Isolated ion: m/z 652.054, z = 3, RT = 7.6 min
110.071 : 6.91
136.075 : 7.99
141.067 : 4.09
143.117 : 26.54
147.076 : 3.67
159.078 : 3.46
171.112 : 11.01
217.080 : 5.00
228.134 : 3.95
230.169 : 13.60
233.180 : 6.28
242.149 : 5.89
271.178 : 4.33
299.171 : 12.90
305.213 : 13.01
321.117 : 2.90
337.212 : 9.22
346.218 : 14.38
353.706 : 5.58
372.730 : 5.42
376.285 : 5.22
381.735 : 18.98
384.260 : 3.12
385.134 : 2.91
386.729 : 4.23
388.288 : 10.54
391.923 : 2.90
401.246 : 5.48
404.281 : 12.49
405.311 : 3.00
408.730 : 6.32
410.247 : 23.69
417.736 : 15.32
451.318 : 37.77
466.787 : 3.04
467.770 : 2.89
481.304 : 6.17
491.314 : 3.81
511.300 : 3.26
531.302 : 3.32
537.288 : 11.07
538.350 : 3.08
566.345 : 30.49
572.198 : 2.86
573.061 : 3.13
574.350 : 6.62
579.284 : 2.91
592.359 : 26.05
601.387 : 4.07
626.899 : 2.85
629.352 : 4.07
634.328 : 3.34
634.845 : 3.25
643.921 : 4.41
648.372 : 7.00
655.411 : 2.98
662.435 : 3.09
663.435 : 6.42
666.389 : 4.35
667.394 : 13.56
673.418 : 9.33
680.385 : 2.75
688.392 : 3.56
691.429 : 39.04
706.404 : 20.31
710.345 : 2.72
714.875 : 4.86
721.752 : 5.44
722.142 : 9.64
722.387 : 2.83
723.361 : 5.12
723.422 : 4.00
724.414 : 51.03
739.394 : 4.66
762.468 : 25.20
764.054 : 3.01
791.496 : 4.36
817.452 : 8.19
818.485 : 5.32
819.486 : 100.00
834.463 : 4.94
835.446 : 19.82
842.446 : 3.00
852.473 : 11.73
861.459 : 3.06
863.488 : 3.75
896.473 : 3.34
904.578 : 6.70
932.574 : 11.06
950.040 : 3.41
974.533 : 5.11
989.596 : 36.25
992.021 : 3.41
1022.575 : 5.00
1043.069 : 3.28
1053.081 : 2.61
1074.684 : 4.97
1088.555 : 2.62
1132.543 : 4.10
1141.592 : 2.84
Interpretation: (tmtpro)-VSTVAGIGIQGTDK(tmtpro)
Probability correct: 0.99
Elemental formula: C73[13C]14H150N18[15N]4O27
Intensity explained: 63%
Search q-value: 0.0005
Source protein: NHL repeat-containing protein 2 (NHLRC2, Q8NBF2)
Order not fixed by the main ion series: none
Ions assigned:
143.12: int. VA-CO
159.08: int. GT
171.11: int. VA
217.08: int. TD
228.13: int. VAG
242.15: int. IQ
299.17: int. GIQ
305.21: tag ion
353.71: y4-H2O 2+
376.29: a1
404.28: b1
417.74: y5-H2O 2+
451.32: y1
491.31: b2
566.35: y2
574.35: b3-H2O
592.36: b3
663.44: a4
667.39: y3
673.42: b4-H2O
691.43: b4
706.40: y4-H2O
723.42: y12-H2O 2+
724.41: y4
762.47: b5
791.50: a6
819.49: b6
834.46: y5-H2O
835.45: y5-NH3
852.47: y5
904.58: a7
932.57: b7
989.60: b8
1022.58: y7

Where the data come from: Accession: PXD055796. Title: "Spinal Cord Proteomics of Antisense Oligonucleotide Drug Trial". This one is from Homo sapiens. Sample details: run type: fraction series; material: spinal cord tissue; extract: high-pH reversed-phase peptide fraction; fraction: 06. The proteins had been digested by trypsin. These are HCD spectra acquired on Orbitrap Astral.